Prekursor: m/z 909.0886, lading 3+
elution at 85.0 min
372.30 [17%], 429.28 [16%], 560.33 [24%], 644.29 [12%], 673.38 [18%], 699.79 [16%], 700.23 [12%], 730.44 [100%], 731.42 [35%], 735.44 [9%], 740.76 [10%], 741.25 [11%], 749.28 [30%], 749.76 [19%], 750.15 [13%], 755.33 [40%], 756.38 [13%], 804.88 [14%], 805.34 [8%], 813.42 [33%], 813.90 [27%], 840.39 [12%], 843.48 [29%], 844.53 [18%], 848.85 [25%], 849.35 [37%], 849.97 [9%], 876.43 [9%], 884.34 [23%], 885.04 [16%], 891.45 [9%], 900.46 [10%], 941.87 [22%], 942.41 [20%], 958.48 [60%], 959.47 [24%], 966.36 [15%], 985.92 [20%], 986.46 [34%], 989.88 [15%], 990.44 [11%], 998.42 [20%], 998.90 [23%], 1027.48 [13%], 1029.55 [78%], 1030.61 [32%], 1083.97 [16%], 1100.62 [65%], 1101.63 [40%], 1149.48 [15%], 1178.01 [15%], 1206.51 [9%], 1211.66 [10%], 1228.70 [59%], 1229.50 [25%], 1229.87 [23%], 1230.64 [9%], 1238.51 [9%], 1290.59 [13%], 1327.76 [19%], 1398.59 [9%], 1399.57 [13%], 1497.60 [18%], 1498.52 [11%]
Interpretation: IHWTGC[Carbamidomethyl]PNSC[Carbamidomethyl]GQVQAADIGLMGGPAK
How sure: secure
Also possible: none in contention
Chemical formula: C115H181N35O36S3 | Monoisotopic mass: 2724.2571 Da | Bond coverage: 14 of 25 | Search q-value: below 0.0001 | Species: Prymnesium parvum | Observed mass: 2724.244 Da
Marked peaks: y4 (372.30) | y5 +G (429.28) | y6 +M (560.33) | y7 +L (673.38) | y8 +G (730.44) | y9 +I (843.48) | y10 +D (958.48) | y11 +A (1029.55) | y12 +A (1100.62) | y13 +Q (1228.70) | y14 +V (1327.76) | y20++ (986.46) | b6 (755.33) | b8 +PN (966.36) | b12 (1398.59) | b12++ (699.79) | b13 +V (1497.60) | b13++ (749.28) | b14++ +Q (813.42) | b15++ +A (849.35) | b16++ +A (884.34) | b17++ +D (941.87) | b18++ +I (998.42) | b20++ +GL (1083.97) | b22++ +MG (1178.01) | b23++ +G (1206.51) | y13-NH3 (1211.66) | b14-NH3++ (805.34) | y8 iso1 (731.42) | b6 iso1 (756.38) | y9 iso1 (844.53) | y10 iso1 (959.47) | y11 iso1 (1030.61) | y12 iso1 (1101.63) | b13 iso1 (1498.52)

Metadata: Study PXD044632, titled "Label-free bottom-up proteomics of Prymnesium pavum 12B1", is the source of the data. Species: Prymnesium parvum. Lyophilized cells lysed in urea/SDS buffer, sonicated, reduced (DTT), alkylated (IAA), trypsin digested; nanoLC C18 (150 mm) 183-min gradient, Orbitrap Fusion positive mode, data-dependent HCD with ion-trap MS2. Sample details: strain: 12B1; material: lyophilized cell pellet; extract: tryptic peptides (urea/SDS lysate). The peptides come from proteins digested with trypsin. Instrument: Orbitrap Fusion; fragmentation: CID. Fragments were measured at unit resolution, so match them within 0.5 m/z.